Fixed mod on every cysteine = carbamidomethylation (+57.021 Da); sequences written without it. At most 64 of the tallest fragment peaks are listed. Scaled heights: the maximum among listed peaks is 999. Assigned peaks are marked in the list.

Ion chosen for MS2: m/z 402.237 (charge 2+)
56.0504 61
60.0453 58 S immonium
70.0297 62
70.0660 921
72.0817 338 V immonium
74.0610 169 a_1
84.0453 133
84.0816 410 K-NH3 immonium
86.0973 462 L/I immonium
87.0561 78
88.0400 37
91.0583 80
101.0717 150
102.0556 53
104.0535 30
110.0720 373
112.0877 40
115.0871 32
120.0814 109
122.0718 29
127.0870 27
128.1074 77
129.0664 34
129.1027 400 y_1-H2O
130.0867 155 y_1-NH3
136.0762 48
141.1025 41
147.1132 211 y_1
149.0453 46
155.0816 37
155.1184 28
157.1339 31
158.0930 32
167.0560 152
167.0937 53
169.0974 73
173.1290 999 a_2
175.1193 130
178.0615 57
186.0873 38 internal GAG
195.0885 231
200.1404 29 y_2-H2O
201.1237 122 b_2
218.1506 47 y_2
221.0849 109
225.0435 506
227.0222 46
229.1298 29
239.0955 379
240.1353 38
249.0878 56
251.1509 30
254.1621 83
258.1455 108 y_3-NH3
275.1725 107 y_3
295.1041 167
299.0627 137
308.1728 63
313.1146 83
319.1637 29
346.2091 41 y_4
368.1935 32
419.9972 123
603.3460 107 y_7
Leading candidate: TVSLGAGAK [99%]
Modified residues: none | Calculated mass: 802.4549 Da | Backbone bonds with an ion: 5 of 8 | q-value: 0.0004 | Organism: Homo sapiens | Measured neutral mass: 802.459 Da

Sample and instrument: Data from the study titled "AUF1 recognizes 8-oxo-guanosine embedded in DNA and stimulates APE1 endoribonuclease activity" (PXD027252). Sample source (organism): Homo sapiens. Proteolytic enzyme: trypsin. The peptide ions were fragmented by HCD; the mass spectrometer was Q Exactive.